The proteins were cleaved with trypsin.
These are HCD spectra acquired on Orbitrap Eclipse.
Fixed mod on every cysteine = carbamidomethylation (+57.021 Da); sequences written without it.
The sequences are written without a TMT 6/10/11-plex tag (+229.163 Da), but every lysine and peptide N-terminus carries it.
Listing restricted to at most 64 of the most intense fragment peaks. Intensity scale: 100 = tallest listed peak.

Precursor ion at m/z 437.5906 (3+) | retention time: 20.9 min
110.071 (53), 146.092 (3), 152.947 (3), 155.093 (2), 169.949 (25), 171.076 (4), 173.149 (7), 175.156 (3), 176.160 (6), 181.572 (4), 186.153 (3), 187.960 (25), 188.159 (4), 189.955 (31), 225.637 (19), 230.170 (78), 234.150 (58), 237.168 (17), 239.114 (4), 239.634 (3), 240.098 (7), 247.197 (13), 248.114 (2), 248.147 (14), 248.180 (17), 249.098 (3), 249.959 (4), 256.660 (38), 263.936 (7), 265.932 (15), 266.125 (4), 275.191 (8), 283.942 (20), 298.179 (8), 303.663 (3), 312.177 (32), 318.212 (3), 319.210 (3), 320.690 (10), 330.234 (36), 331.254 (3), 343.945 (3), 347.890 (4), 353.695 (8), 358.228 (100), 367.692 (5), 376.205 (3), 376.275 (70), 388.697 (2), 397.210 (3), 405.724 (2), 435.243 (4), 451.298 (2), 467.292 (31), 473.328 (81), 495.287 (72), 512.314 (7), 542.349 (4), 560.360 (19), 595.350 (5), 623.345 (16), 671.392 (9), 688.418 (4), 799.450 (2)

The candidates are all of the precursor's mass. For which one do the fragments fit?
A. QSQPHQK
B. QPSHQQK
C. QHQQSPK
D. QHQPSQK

Candidate C, QHQQSPK. Matched b and y ion counts: 2 for A, 2 for B, 11 for C and 7 for D.

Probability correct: 0.99
Peak assignments:
110.071,imm H
230.170,whole tag
237.168,y2 2+
239.634,b2-NH3 2+
248.147,b2 2+
266.125,int HQ
303.663,b3-NH3 2+
312.177,b3 2+
330.234,a1
358.228,b1
367.692,b4-NH3 2+
376.205,b4 2+
376.275,y1
467.292,a2
473.328,y2
495.287,b2
542.349,y3-H2O
560.360,y3
595.350,a3
623.345,b3
671.392,y4-NH3
688.418,y4
799.450,y5-NH3